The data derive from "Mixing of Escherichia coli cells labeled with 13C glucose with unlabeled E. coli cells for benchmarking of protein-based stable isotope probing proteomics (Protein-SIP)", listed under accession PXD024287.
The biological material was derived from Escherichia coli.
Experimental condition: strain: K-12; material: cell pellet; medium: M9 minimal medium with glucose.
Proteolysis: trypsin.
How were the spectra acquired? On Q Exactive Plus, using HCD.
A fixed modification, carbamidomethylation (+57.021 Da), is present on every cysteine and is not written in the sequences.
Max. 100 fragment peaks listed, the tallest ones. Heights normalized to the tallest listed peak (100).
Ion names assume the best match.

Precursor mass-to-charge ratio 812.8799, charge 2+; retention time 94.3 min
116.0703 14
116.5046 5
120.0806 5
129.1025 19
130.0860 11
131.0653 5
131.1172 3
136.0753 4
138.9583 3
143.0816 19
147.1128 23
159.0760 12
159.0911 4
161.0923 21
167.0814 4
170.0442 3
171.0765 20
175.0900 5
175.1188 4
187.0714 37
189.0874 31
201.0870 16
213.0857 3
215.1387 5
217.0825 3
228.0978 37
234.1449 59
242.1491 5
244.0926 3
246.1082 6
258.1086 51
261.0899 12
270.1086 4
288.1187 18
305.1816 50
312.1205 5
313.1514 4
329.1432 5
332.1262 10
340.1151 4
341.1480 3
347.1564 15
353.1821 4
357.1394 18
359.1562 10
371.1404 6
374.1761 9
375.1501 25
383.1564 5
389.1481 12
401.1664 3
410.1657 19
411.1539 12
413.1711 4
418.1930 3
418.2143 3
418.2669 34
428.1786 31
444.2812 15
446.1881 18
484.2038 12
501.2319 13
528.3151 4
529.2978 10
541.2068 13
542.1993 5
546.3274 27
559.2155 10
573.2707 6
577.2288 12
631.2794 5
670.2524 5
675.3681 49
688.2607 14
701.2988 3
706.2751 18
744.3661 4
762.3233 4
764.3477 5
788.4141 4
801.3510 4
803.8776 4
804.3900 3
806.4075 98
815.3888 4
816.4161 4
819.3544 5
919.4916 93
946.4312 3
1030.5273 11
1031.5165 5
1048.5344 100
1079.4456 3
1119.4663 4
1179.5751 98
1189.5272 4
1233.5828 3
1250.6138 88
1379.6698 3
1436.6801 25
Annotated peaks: 147.11: y1 | 234.14: y2 | 305.18: y3 | 418.27: y4 | 546.33: y5 | 675.37: y6 | 806.41: y7 | 919.49: y8 | 1048.53: y9 | 1179.58: y10 | 1250.61: y11 | 1436.68: y13 | 189.09: b2 | 246.11: b3 | 375.15: b4 | 446.19: b5 | 577.23: b6 | 706.28: b7 | 819.35: b8 | 1079.45: b10 | 129.10: y1-H2O | 130.09: y1-NH3 | 528.32: y5-H2O | 529.30: y5-NH3 | 1030.53: y9-H2O | 1031.52: y9-NH3 | 1233.58: y11-NH3 | 171.08: b2-H2O | 228.10: b3-H2O | 357.14: b4-H2O | 428.18: b5-H2O | 559.22: b6-H2O | 688.26: b7-H2O | 801.35: b8-H2O | 161.09: a2 | 347.16: a4 | 418.19: a5 | 803.88: parent-H2O++ | 159.08: int TG | 187.07: int GE | 201.09: int EA | 242.15: int QL | 258.11: int EQ | 261.09: int ME | 270.11: int TGE-H2O | 288.12: int TGE | 332.13: int EAM | 359.16: int TGEA | 371.14: int MEQ-H2O | 374.18: int MEL | 389.15: int MEQ
Assignment: STGEAMELMEQLASK 0.99
Chemical formula: C66H113N17O26S2
Precursor mass error: -1.9 ppm
Matched intensity: 82%
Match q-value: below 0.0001
Order not fixed by the main ion series: S1-T2